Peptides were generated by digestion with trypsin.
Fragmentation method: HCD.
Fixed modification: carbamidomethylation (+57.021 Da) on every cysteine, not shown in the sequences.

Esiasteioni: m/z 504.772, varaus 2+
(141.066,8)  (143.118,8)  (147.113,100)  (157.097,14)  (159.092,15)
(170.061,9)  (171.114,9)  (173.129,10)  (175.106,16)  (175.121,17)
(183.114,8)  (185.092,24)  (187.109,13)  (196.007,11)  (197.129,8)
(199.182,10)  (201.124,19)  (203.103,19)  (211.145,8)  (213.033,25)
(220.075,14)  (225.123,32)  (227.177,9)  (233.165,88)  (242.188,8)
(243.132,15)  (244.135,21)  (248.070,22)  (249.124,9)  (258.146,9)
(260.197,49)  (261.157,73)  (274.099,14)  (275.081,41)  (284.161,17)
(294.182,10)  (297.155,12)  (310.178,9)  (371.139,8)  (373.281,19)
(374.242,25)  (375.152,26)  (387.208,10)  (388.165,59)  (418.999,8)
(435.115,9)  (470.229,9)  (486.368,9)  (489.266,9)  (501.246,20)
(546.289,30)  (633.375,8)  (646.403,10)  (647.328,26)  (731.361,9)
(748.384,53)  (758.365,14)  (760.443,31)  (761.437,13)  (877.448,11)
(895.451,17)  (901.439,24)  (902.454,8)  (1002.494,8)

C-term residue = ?
That is lysine (K).

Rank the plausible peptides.
IFTTGDINK
Confidence: confident, 99%

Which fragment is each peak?
ion	m/z
y1	147.113
a2	233.165
b2	261.157
y3	374.242
int TTGD	375.152
y4	489.266
y5	546.289
y6	647.328
y7-NH3	731.361
b7	748.384
y8-H2O	877.448
y8	895.451

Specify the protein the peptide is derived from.
Mitochondrial adenyl nucleotide antiporter SLC25A24 (SLC25A24, A0A3Q2I4Z4), residues 63 to 71.

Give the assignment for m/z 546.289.
The annotation at m/z 546.289 is y5, which stands for the last 5 residues (GDINK), charge 1+.

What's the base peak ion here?
m/z 147.113 is assigned as y1, that is, the last residue (K), charge 1+.

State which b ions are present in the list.
b2 and b7.